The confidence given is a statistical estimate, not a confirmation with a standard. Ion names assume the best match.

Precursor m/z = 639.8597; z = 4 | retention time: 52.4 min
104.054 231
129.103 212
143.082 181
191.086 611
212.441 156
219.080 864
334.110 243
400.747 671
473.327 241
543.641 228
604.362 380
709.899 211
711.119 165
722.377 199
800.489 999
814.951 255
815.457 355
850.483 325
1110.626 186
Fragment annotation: y7 (800.489), b2 (219.080), y7(2+) (400.747), a2 (191.086), y5 (604.362), y15(2+) (850.483), b3 (334.110), y4 (473.327), imm. M (104.054), b13(2+) (722.377)
Match: M(+15.99)ADPTVILRIMDAVTIPVMAKVR
Match confidence: strong
Alternatives: none found
Mods: oxidation on M1
Formula: C112H198N30O31S3
Error: +3.7 ppm
Bond coverage: 7 of 22
Measured neutral mass: 2555.410 Da

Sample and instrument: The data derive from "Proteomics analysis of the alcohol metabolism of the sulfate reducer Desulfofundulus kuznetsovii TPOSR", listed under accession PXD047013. Biological source: Desulfofundulus sp. TPOSR. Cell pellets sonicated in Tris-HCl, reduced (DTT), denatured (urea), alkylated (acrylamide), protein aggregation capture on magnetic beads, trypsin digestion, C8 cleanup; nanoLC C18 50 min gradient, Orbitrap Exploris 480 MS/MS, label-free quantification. Sample details: strain: TPOSR (DSM 110707); genome: GCF_011393055.1; material: cells; treatment: lactate (20 mM) as electron donor; time: mid-exponential phase. The proteins underwent trypsin digestion. Instrument: Orbitrap Exploris 480, HCD.